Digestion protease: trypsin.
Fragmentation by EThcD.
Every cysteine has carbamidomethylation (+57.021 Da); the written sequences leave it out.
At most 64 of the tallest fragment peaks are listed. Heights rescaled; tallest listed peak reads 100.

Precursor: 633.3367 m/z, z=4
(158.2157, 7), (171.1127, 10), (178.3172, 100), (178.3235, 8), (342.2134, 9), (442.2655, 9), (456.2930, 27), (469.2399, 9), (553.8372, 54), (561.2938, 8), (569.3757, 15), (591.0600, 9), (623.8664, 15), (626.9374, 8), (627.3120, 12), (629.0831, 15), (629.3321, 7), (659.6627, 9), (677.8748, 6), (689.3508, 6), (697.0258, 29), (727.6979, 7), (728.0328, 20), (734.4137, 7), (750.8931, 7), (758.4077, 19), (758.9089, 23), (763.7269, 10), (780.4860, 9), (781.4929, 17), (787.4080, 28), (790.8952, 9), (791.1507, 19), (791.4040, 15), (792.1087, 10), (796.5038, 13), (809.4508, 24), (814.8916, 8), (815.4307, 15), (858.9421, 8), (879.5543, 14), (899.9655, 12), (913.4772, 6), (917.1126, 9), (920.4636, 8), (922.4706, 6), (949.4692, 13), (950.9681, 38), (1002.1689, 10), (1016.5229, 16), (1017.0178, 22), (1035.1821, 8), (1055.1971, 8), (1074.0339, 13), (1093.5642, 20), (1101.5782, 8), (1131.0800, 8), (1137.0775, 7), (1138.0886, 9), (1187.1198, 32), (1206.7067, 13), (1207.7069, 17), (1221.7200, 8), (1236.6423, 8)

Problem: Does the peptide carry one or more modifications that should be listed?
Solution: No, there is none to report.

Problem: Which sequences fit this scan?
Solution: AVASIIACDIHPLHNSSTQNLLR 99%

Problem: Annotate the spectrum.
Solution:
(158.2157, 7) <?>, (171.1127, 10) <b2>, (178.3172, 100) <?>, (178.3235, 8) <?>, (342.2134, 9) <?>, (442.2655, 9) <b5>, (456.2930, 27) <?>, (469.2399, 9) <?>, (553.8372, 54) <?>, (561.2938, 8) <?>, (569.3757, 15) <?>, (591.0600, 9) <?>, (623.8664, 15) <?>, (626.9374, 8) <?>, (627.3120, 12) <?>, (629.0831, 15) <precursor-NH3^4>, (629.3321, 7) <precursor-NH3^4 13C>, (659.6627, 9) <?>, (677.8748, 6) <?>, (689.3508, 6) <?>, (697.0258, 29) <y18^3>, (727.6979, 7) <?>, (728.0328, 20) <?>, (734.4137, 7) <?>, (750.8931, 7) <z13^2>, (758.4077, 19) <c14^2>, (758.9089, 23) <y13^2>, (763.7269, 10) <y20^3>, (780.4860, 9) <?>, (781.4929, 17) <?>, (787.4080, 28) <y21^3>, (790.8952, 9) <?>, (791.1507, 19) <?>, (791.4040, 15) <?>, (792.1087, 10) <?>, (796.5038, 13) <?>, (809.4508, 24) <?>, (814.8916, 8) <?>, (815.4307, 15) <?>, (858.9421, 8) <c16^2>, (879.5543, 14) <?>, (899.9655, 12) <?>, (913.4772, 6) <?>, (917.1126, 9) <?>, (920.4636, 8) <?>, (922.4706, 6) <?>, (949.4692, 13) <?>, (950.9681, 38) <?>, (1002.1689, 10) <?>, (1016.5229, 16) <z9>, (1017.0178, 22) <c19^2>, (1035.1821, 8) <?>, (1055.1971, 8) <?>, (1074.0339, 13) <c20^2>, (1093.5642, 20) <z19^2>, (1101.5782, 8) <y19^2>, (1131.0800, 8) <?>, (1137.0775, 7) <z20^2>, (1138.0886, 9) <?>, (1187.1198, 32) <c22^2>, (1206.7067, 13) <?>, (1207.7069, 17) <?>, (1221.7200, 8) <?>, (1236.6423, 8) <?>
Apparently also in the isolation window: ASPNVNILPALR/2 at m/z 632.87, with y4 456.2930, b5 469.2399, y5 569.3757, y7 796.5038, b8 809.4508